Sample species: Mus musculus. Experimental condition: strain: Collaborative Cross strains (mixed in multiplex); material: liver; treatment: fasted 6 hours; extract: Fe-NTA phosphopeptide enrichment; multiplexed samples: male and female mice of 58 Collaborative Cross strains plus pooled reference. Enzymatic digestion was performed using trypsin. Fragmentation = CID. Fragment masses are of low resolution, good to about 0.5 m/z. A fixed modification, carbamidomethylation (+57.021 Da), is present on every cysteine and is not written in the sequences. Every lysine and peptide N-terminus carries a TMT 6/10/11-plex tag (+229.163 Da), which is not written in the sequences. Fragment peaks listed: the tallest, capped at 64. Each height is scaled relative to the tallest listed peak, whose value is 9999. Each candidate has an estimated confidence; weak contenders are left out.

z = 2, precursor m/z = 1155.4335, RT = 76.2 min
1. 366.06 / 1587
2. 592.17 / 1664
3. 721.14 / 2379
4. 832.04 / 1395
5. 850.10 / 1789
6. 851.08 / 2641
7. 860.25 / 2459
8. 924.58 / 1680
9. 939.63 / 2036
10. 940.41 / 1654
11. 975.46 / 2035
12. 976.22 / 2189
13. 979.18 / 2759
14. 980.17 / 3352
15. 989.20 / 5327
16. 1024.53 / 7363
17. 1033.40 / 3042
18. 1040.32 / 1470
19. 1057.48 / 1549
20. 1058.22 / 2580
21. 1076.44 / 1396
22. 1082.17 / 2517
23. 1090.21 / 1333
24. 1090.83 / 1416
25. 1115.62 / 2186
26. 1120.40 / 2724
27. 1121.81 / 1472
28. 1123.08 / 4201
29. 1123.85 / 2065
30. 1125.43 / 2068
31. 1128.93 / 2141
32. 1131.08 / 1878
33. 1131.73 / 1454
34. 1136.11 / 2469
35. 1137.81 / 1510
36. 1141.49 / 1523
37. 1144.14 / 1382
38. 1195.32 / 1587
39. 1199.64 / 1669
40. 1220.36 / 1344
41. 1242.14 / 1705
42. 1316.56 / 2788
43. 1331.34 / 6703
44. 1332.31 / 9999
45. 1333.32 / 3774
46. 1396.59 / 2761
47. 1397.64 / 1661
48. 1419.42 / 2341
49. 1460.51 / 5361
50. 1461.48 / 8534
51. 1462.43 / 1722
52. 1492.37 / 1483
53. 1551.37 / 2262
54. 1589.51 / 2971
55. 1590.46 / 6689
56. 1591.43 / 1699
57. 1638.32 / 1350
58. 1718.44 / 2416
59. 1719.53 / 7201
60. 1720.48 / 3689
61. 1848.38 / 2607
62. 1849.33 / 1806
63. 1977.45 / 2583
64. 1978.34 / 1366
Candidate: VFDDDS[+79.9663]DDIEEEEEADE (0.85)
PTMs: phosphorylation on S6 | Elemental formula: C88[13C]4H134N18[15N]O48P | Theoretical neutral mass: 2308.8471 Da | Precursor error: +2.3 ppm | Explained intensity: 23% | Source protein: 17S U2 SnRNP complex component HTATSF1 (Htatsf1, Q8BGC0) | Residues: 640-656 | Species: Mus musculus | Neutral mass: 2308.852 Da | Termini: one end was not made by the enzyme
Marked peaks: y(5) = 592.17; y(6) = 721.14; y(7) = 850.10; y(8) = 979.18; b(8)-H3PO4 = 1120.40; b(9) = 1331.34; b(10) = 1460.51; b(11) = 1589.51; b(12) = 1718.44; y(14) = 1719.53; y(14) isotope = 1720.48